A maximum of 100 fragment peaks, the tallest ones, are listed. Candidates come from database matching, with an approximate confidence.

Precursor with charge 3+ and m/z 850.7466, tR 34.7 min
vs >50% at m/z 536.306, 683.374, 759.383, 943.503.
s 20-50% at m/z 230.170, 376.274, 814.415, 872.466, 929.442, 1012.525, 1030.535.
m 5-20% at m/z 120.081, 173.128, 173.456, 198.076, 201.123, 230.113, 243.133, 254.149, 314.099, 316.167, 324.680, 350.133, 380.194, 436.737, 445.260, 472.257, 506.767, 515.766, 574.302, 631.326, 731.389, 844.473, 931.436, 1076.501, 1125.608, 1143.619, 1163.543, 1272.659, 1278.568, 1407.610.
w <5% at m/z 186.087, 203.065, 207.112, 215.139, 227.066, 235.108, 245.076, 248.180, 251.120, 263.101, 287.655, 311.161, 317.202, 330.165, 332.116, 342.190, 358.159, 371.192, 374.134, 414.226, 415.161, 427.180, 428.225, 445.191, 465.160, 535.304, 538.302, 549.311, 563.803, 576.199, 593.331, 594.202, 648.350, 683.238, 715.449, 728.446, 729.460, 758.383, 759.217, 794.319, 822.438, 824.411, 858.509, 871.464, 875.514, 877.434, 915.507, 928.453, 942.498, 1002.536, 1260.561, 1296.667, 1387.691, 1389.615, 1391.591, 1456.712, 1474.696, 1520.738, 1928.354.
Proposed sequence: (tmt)-SQEGQLASLEDSFDMFC(cam)K(tmt) [0.99]
Modified residues: a TMT 6/10/11-plex tag on the N-terminus, carbamidomethylation on C17 and a TMT 6/10/11-plex tag on K18
Chemical formula: C104[13C]8H174N24[15N]2O37S2
Calculated mass: 2549.2184 Da
Precursor mass error: -0.2 ppm
Share of listed intensity explained: 77%
Order not fixed by the main ion series: none
Fragment ions: 120.081: immonium F, 173.128: int SL-CO, 186.087: int GQ, 201.123: int SL, 203.065: int DS, 207.112: int SF-CO, 215.139: int LE-CO, 227.066: int ED-H2O, 230.170: tag ion, 235.108: int SF, 243.133: int LE, 245.076: int ED, 263.101: int FD, 317.202: b1, 330.165: int SLE, 342.190: y3 2+, 350.133: int DSF, 358.159: int LED, 376.274: y1, 445.191: int SLED, 445.260: b2, 465.160: int DSFD, 536.306: y2, 574.302: b3, 631.326: b4, 683.374: y3, 731.389: a5, 759.383: b5, 814.415: y4, 844.473: a6, 872.466: b6, 915.507: a7, 929.442: y5, 943.503: b7, 1002.536: a8, 1012.525: b8-H2O, 1030.535: b8, 1076.501: y6, 1125.608: b9-H2O, 1143.619: b9, 1163.543: y7, 1260.561: y8-H2O, 1272.659: b10, 1278.568: y8, 1387.691: b11, 1407.610: y9, 1456.712: b12-H2O

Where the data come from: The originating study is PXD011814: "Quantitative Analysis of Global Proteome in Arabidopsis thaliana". The origin of the sample is Arabidopsis thaliana. Conditions of this sample: material: seedling. The proteins were cleaved with trypsin. Run on Q Exactive, fragmented with HCD.